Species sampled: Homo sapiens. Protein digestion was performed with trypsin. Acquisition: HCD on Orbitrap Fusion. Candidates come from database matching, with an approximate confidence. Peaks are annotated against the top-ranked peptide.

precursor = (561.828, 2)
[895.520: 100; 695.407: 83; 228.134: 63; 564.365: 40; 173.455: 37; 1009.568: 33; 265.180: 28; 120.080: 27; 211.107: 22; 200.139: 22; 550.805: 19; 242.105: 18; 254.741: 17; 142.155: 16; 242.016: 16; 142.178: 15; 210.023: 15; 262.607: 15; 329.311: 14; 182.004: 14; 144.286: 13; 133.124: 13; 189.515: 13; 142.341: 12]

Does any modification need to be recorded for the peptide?
Yes, report a SILAC label on K10.

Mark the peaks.
265.180: y2; 564.365: y5; 695.407: y6; 895.520: y8; 1009.568: y9; 228.134: b2; 211.107: b2-17; 200.139: a2

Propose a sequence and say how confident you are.
LNSLMSLVNK[Label:2H(4)] (very high, 99%)

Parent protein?
26S proteasome non-ATPase regulatory subunit 12 (PSMD12, O00232), residues 432 to 441.

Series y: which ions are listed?
y2, y5, y6, y8 and y9.

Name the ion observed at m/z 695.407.
You are looking at y6 at m/z 695.407, which corresponds to the last 6 residues (MSLVNK), charge 1+.

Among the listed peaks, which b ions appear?
b2.